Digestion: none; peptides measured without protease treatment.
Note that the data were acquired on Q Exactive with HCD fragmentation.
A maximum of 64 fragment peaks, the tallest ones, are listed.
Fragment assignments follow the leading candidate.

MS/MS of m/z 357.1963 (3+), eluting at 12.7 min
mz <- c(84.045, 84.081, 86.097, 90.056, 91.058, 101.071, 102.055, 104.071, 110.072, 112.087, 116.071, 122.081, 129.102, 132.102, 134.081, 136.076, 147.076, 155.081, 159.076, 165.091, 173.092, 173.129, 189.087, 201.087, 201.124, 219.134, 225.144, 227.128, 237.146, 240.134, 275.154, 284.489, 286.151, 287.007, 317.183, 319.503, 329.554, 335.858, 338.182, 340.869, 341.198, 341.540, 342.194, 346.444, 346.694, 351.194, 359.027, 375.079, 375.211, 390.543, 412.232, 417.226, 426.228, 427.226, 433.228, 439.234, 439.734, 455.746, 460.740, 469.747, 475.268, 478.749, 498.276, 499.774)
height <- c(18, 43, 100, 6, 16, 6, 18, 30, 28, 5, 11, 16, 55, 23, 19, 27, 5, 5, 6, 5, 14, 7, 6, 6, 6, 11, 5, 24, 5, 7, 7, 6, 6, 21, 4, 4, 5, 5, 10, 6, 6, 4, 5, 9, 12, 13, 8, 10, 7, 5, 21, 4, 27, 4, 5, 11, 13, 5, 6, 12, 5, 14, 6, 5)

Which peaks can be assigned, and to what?
y(1) 132.102, y(2) 219.134, y(4) 427.226, y(9)++ 499.774, b(2) 201.087, b(8)++ 426.228, b(9)++ 469.747, y(2)-H2O 201.124, y(3)-H2O 338.182, b(8)-H2O++ 417.226, b(9)-H2O++ 460.740, a(2) 173.092, precursor-H2O+++ 351.194, immonium E-H2O 84.045, immonium K-NH3 84.081, immonium L/I 86.097, immonium E 102.055, immonium H 110.072, immonium R-NH3 112.087

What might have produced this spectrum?
AERKASAHSI (99%)

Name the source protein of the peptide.
Kinesin-like protein KIF11 (KIF11, P52732), residues 31 to 40.

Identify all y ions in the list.
y1, y2, y4 and y9.